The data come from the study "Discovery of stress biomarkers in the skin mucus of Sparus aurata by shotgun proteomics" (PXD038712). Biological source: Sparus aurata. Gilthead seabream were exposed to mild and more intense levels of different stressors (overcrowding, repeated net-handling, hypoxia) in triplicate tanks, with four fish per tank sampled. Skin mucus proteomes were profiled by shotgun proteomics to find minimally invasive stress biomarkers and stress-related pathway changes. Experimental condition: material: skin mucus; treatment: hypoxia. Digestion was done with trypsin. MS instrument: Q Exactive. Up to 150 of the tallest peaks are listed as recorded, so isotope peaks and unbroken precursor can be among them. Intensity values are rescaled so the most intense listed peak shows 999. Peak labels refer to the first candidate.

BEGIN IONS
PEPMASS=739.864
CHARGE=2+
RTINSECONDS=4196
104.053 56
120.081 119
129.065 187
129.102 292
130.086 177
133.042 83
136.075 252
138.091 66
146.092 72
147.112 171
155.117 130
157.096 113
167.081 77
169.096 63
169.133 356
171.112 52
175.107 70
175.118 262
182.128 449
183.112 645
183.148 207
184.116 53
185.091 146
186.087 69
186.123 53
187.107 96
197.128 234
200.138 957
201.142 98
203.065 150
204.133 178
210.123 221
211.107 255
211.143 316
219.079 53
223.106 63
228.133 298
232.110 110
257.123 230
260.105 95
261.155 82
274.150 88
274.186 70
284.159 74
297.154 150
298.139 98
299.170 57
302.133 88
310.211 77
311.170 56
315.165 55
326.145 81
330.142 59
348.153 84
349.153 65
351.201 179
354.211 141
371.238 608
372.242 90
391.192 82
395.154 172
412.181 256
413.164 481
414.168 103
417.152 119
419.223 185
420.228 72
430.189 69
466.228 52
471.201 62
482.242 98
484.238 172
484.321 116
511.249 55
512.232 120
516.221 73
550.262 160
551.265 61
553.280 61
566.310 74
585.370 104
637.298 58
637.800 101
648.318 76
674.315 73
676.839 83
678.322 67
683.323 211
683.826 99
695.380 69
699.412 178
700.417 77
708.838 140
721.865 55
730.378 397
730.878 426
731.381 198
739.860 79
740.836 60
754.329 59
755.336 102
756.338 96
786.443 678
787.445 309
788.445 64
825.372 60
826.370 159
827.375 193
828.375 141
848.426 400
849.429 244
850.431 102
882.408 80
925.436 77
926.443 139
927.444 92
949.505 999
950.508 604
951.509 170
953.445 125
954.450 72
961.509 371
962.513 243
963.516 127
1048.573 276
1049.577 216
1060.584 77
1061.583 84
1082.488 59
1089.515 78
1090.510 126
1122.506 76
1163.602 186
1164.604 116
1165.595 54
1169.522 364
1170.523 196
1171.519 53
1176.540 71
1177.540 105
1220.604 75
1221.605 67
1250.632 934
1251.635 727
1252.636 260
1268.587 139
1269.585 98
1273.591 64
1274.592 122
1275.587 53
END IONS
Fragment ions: 147.112 is y1 +K; 204.133 is y2 +G; 351.201 is y3 +F; 482.242 is y4 +M; 553.280 is y5 +A; 882.408 is y8 +NNT; 953.445 is y9 +A; 1082.488 is y10 +E; 1169.522 is y11 +S; 1268.587 is y12 +V; 683.323 is y13^2 +P; 211.143 is b2 +LP; 310.211 is b3 +V; 129.102 is y1-H2O; 130.086 is y1-NH3; 186.123 is y2-H2O; 187.107 is y2-NH3; 637.298 is y6-NH3; 674.315 is y13-H2O^2; 183.148 is a2; 739.860 is precursor^2; 104.053 is imm. M; 120.081 is imm. F; 683.826 is y13^2 13C; 954.450 is y9 13C; 1170.523 is y11 13C; 1171.519 is y11 13C2; 1269.585 is y12 13C
Proposed peptides:
- LPVSEANNTAMFGK	strong
Theoretical neutral mass: 1477.7235 Da | Protein's organism: Sparus aurata | Measured neutral mass: 1477.713 Da
Likely interfering peptide: QVSDVYSNTLPVR [z=2] - 175.118 is y1; 228.133 is b2; 274.186 is y2; 315.165 is b3; 371.238 is y3; 430.189 is b4; 484.321 is y4; 585.370 is y5; 699.412 is y6; 786.443 is y7; 949.505 is y8; 1048.573 is y9; 1163.602 is y10; 1250.632 is y11